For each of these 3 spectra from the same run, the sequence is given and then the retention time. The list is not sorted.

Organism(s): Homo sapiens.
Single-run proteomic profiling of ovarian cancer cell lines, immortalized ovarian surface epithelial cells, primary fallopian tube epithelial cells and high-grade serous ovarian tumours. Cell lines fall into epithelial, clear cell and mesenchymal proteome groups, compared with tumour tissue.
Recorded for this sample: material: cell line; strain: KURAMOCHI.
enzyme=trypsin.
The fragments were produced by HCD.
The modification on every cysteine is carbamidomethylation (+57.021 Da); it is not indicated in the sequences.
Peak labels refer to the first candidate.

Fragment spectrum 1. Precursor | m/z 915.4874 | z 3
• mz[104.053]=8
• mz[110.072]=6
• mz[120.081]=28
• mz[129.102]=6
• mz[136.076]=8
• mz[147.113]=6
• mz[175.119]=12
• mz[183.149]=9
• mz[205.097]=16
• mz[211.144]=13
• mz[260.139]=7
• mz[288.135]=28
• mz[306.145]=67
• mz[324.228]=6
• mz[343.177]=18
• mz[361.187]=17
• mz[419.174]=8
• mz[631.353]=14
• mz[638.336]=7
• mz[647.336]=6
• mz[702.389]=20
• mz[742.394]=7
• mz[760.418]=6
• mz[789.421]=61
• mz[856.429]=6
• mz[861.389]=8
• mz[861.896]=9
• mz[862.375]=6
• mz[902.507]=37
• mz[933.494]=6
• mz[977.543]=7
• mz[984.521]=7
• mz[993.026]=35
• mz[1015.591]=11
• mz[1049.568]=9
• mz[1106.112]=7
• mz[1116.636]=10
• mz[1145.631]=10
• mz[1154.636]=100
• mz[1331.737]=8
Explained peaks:
m/z 175.119: y1 +R
m/z 631.353: y5
m/z 702.389: y6 +A
m/z 789.421: y7 +S
m/z 902.507: y8 +L
m/z 1015.591: y9 +L
m/z 1116.636: y10 +T
m/z 1331.737: y13 +SGA
m/z 993.026: y19²⁺
m/z 1049.568: y20²⁺ +L
m/z 1106.112: y21²⁺ +L
m/z 1154.636: y22²⁺ +P
m/z 205.097: b2 +FG
m/z 306.145: b3 +T
m/z 984.521: y19-NH3²⁺
m/z 1145.631: y22-H2O²⁺
m/z 288.135: b3-H2O
m/z 419.174: b4-H2O
m/z 742.394: b7-H2O
m/z 856.429: b17-H2O²⁺
m/z 183.149: PL-CO internal
m/z 211.144: PL internal
m/z 324.228: PLL internal
m/z 104.053: imm. M
m/z 120.081: imm. F
Sequence: FGTMPLLPIRGDDSGATLLSANQTLR - 99%
RT: 227.7 min

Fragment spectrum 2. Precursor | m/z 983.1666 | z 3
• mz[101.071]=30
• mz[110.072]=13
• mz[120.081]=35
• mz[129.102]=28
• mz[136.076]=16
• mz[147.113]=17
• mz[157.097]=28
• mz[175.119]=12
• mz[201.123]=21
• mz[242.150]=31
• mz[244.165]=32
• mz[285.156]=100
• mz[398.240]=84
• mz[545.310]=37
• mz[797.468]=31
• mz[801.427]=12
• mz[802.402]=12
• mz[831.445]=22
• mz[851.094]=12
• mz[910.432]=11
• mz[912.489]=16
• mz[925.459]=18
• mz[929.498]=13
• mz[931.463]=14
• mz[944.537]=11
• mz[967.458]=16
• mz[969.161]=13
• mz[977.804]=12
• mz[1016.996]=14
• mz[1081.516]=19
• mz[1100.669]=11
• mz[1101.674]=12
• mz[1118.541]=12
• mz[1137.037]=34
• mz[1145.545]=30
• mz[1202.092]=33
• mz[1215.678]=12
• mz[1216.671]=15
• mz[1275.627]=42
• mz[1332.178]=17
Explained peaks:
m/z 147.113: y1 +K
m/z 244.165: y2 +P
m/z 801.427: y7
m/z 929.498: y8 +Q
m/z 910.432: y16²⁺
m/z 967.458: y17²⁺ +N
m/z 1016.996: y18²⁺ +V
m/z 1081.516: y19²⁺ +E
m/z 1145.545: y20²⁺ +Q
m/z 1202.092: y21²⁺ +I
m/z 1275.627: y22²⁺ +F
m/z 1332.178: y23²⁺ +L
m/z 157.097: b1 +(+43.01)-L
m/z 285.156: b2 +Q
m/z 398.240: b3 +L
m/z 545.310: b4 +F
m/z 1137.037: y20-NH3²⁺
m/z 129.102: a1
m/z 242.150: QL internal
m/z 101.071: imm. Q
m/z 110.072: imm. H
m/z 120.081: imm. F
Sequence: (+43.01)-LQLFIQEVNHAVEETSHQALQNMPK - 99%
RT: 252.2 min

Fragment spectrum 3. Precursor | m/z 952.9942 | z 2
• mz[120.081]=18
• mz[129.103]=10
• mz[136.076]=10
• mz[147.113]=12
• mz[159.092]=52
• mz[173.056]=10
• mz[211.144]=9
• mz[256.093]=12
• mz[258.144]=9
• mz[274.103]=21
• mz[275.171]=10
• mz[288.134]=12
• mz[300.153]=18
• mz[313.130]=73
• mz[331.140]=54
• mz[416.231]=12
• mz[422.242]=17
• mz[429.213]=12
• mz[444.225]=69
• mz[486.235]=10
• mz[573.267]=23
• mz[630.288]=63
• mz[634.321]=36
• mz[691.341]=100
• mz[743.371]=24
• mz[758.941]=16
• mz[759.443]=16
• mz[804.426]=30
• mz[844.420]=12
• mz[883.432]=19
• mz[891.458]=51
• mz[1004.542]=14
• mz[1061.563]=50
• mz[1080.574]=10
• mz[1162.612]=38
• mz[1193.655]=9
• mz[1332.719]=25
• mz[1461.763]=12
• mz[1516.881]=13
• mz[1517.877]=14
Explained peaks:
m/z 147.113: y1 +K
m/z 275.171: y2 +Q
m/z 422.242: y3 +F
m/z 634.321: y5 +PD
m/z 691.341: y6 +G
m/z 804.426: y7 +I
m/z 891.458: y8 +S
m/z 1004.542: y9 +L
m/z 1061.563: y10 +G
m/z 1162.612: y11 +T
m/z 1332.719: y13 +GL
m/z 1461.763: y14 +E
m/z 331.140: b2 +(+43.01)-TW
m/z 444.225: b3 +I
m/z 573.267: b4 +E
m/z 630.288: b5 +G
m/z 743.371: b6 +L
m/z 844.420: b7 +T
m/z 129.103: y1-H2O
m/z 258.144: y2-NH3
m/z 313.130: b2-H2O
m/z 883.432: b8-H2O
m/z 416.231: a3
m/z 300.153: IEG internal
m/z 429.213: WIE internal
m/z 486.235: WIEG internal
m/z 120.081: imm. F
m/z 159.092: imm. W
Sequence: (+43.01)-TWIEGLTGLSIGPDFQK - 99%
RT: 249.7 min